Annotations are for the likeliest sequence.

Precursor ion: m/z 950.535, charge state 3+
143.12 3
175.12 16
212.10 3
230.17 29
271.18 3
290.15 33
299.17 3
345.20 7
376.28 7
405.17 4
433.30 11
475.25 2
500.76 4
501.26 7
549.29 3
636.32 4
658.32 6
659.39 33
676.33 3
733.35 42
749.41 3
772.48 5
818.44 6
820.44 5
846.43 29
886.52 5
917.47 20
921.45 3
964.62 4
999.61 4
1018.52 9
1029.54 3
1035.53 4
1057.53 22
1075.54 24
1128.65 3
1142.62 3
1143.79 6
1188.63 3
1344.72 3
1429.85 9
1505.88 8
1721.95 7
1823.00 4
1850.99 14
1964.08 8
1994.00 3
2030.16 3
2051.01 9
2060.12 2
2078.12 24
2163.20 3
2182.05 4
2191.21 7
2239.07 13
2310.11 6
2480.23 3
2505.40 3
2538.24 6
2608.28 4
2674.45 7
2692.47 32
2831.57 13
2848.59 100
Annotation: 659.39 y4; 230.17 whole tag; 2078.12 b15; 1850.99 b13; 433.30 y2; 1505.88 b10; 1964.08 b14; 2191.21 b16; 345.20 b1; 1721.95 b12; 376.28 y1; 820.44 b6; 772.48 y5; 886.52 y6; 636.32 b4; 1035.53 b8; 1823.00 a13; 999.61 y7; 749.41 b5; 2505.40 y19; 2030.16 y14; 549.29 b3; 1344.72 y10; 1128.65 y8; 2163.20 a16; 2060.12 b15-H2O
Best candidate: [TMT6plex]-DGFSLASQLK[TMT6plex]SEELNLPEGK[TMT6plex] [almost certain, 99%]
Modified residues: a TMT 6/10/11-plex tag on the N-terminus, a TMT 6/10/11-plex tag on K10 and a TMT 6/10/11-plex tag on K20; Chemical formula: C118[13C]12H212N27[15N]3O40; Theoretical neutral mass: 2848.5791 Da; Intensity explained: 31%; Bonds covered: 14 of 19; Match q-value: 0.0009; Protein's organism: Homo sapiens; Precursor neutral mass: 2848.583 Da

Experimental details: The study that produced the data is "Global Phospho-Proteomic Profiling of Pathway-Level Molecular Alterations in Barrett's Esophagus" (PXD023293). Organism(s): Homo sapiens. The sample: material: esophageal biopsy; multiplexed: Barrett's esophagus, paired adjacent normal and non-Barrett's control biopsies. The proteins were cleaved with trypsin. The instrument used was Q Exactive HF-X. Peaks come from MaxQuant's processed lists, in which most multiply charged fragments are given as 1+.